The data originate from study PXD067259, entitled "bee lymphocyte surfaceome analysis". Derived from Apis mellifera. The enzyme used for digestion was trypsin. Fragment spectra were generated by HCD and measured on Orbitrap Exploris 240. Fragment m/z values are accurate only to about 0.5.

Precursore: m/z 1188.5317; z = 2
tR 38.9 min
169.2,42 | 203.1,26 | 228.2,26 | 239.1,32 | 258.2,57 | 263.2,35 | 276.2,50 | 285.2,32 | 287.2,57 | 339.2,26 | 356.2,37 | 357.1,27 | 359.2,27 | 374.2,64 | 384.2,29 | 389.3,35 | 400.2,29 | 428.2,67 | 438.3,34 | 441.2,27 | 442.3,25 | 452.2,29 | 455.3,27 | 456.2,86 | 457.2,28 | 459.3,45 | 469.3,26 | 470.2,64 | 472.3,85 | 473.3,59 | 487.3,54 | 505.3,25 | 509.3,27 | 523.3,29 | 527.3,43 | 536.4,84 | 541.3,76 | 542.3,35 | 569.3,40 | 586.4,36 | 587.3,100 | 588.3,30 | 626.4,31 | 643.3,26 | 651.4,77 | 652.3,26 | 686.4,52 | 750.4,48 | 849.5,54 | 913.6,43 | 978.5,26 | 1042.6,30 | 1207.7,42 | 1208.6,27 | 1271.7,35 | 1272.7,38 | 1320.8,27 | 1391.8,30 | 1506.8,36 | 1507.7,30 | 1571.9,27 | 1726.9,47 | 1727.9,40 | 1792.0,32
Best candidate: VSDGNLGYDALNDEYVDM[Oxidation]IEK
Match confidence: very high
Modifications: oxidation on M18; Precursor error: +0.6 ppm; Intensity explained: 29%; Bonds covered: 11 of 20; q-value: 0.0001; Source protein: Heat shock protein 60A (409384, A0A7M7R753)
Labelled peaks: 456.2 = b5-NH3, 536.4 = y4, 651.4 = y5, 276.2 = y2, 750.4 = y6, 913.6 = y7, 169.2 = b2-H2O, 569.3 = b6-NH3, 586.4 = b6, 1271.7 = y10, 389.3 = y3, 626.4 = b7-NH3, 1042.6 = y8, 457.2 = b5-NH3 iso1, 359.2 = b4, 455.3 = b5-H2O, 643.3 = b7, 652.3 = y5 iso1